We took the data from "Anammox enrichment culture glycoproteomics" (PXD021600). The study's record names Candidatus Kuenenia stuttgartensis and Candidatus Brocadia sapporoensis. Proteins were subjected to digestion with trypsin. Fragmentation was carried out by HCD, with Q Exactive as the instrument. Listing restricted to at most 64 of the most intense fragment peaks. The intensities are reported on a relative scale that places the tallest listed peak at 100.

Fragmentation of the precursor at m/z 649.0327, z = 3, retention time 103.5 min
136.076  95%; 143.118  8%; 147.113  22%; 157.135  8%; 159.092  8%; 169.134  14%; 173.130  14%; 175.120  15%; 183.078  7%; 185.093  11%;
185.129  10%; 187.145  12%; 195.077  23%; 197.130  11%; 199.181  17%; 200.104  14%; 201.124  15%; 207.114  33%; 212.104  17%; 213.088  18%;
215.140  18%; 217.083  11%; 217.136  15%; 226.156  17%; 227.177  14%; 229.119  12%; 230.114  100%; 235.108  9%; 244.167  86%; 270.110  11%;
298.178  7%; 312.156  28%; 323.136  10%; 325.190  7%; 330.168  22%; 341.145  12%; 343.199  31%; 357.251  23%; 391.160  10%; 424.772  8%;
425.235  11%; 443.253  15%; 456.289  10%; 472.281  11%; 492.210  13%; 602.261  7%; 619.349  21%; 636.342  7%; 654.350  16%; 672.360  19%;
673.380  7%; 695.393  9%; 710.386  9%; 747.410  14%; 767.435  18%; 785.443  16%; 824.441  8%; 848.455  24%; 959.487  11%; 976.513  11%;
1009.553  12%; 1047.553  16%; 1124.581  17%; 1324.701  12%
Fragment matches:
147.11	y1
244.17	y2
357.25	y3
472.28	y4
619.35	y5
747.41	y6
848.46	y7
976.51	y8
1047.55	y9
230.11	b2
343.20	b3
672.36	b6
785.44	b7
226.16	y2-H2O
959.49	y8-NH3
212.10	b2-H2O
213.09	b2-NH3
325.19	b3-H2O
654.35	b6-H2O
767.44	b7-H2O
157.14	internal-LA-CO
185.13	internal-LA
187.15	internal-TL-CO
197.13	internal-TL-H2O
199.18	internal-IL-CO
200.10	internal-AQ
201.12	internal-LD-CO
215.14	internal-TL
217.08	internal-DT
227.18	internal-IL
229.12	internal-LD
312.16	internal-LDT-H2O
330.17	internal-LDT
391.16	internal-QFD
443.25	internal-ILDT
492.21	internal-TQFD
Peptide candidates:
#1 TQILDTLLAQTQFDLPK - 0.90
Mass error: +10.0 ppm | Share of listed intensity explained: 64% | Backbone bonds with an ion: 13 of 16 | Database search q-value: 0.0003 | Order taken from the database: T1-Q2, L4-T6